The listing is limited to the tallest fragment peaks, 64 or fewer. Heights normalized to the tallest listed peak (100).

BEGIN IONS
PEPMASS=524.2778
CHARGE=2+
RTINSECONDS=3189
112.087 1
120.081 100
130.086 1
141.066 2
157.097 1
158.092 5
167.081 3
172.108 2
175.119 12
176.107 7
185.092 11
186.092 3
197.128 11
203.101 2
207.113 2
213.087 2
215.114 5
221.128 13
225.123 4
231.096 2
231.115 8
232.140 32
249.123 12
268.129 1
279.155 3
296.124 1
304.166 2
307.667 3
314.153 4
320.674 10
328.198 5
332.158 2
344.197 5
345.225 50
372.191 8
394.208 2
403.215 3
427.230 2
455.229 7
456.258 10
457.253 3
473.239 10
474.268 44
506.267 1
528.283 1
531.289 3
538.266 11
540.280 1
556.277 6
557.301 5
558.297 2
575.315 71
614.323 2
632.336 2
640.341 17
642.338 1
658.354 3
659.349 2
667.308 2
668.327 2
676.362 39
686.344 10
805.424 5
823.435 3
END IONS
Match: (pyro)-QLFTTELGR
Chance of being right: 99%
Next best: nothing close
PTMs: cyclisation to pyroglutamate on the N-terminus
Theoretical neutral mass: 1046.5397 Da
Explained intensity: 82%
Measured neutral mass: 1046.541 Da
Order not fixed by the main ion series: Q1-L2
Assignments: 112.087 -> immonium R-17, 120.081 -> immonium F, 158.092 -> y1-17, 175.119 -> y1, 185.092 -> int. TT-18, 197.128 -> a2, 203.101 -> int. TT, 207.113 -> b2-18, 213.087 -> int. TE-18, 215.114 -> y2-17, 221.128 -> int. FT-28, 225.123 -> b2, 231.096 -> int. TE, 231.115 -> int. FT-18, 232.140 -> y2, 249.123 -> int. FT, 279.155 -> y5-18^2, 328.198 -> y3-17, 344.197 -> a3, 345.225 -> y3, 372.191 -> b3, 403.215 -> y7-18^2, 455.229 -> b4-18, 456.258 -> y4-18, 473.239 -> b4, 474.268 -> y4, 556.277 -> b5-18, 557.301 -> y5-18, 575.315 -> y5, 658.354 -> y6-18, 676.362 -> y6, 805.424 -> y7-18, 823.435 -> y7

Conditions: The analysed material came from Homo sapiens. MS/MS fragmentation: HCD.